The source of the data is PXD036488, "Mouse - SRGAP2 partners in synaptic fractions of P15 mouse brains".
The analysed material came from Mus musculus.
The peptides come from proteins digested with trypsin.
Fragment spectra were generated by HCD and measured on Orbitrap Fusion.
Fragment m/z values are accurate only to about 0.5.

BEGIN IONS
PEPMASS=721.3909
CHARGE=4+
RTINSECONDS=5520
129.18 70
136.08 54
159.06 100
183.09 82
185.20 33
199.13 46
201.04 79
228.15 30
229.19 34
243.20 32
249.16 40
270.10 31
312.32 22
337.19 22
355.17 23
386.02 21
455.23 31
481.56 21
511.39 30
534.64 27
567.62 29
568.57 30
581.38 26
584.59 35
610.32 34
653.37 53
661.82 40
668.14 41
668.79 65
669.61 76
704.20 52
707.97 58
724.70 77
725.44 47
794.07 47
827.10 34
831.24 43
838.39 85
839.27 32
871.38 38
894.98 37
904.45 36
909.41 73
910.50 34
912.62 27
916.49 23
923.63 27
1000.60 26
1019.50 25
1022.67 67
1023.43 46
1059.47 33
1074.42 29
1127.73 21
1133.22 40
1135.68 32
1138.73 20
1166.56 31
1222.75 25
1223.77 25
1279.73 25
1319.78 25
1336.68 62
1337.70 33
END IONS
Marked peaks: 838.39 = y(7); 909.41 = y(8) +A; 455.23 = y(8)++; 1135.68 = y(10) +IL; 1222.75 = y(11) +S; 1279.73 = y(12) +G; 1336.68 = y(13) +G; 668.79 = y(13)++; 725.44 = y(14)++ +I; 912.62 = y(17)++ +STW; 923.63 = y(25)+++; 201.04 = b(2) +IS; 183.09 = b(2)-H2O; 1022.67 = b(19)++ or y(9); 136.08 = imm(Y); 159.06 = imm(W); 839.27 = y(7) isotope; 910.50 = y(8) isotope; 1337.70 = y(13) isotope
Assignment: ISAPQERLYSTWIGGSILASLDTFKK at M+1 - 20%; ISAPQER(+0.98)LYSTWIGGSILASLDTFKK - 15%
A deamidated peptide is hard to tell from a heavier isotope of the unmodified one.